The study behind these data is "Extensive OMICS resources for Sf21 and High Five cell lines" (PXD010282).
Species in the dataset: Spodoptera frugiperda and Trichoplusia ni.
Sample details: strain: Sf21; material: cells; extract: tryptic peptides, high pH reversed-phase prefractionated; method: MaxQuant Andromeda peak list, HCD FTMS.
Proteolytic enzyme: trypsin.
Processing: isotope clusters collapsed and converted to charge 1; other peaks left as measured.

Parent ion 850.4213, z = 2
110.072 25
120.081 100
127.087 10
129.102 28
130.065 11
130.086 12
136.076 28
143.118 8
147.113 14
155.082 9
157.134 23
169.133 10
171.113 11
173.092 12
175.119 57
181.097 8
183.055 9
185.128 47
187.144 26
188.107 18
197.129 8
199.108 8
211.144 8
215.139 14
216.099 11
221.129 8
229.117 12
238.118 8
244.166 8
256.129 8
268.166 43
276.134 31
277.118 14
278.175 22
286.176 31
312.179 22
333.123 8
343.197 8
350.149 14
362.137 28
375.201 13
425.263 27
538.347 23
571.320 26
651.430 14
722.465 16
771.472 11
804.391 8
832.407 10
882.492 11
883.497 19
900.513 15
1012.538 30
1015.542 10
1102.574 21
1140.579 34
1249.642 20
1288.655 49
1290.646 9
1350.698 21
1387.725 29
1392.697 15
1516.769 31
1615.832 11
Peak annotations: 175.119 y1, 771.472 y7, 900.513 y8, 1015.542 y9, 1102.574 y10, 1249.642 y11, 1350.698 y12, 350.149 b2, 883.497 y8-NH3, 120.081 immonium F
Proposed sequence: FW(ox)TFSDEGELAILR
Conf.: 75%
Other candidates: none close
Precursor neutral mass: 1698.828 Da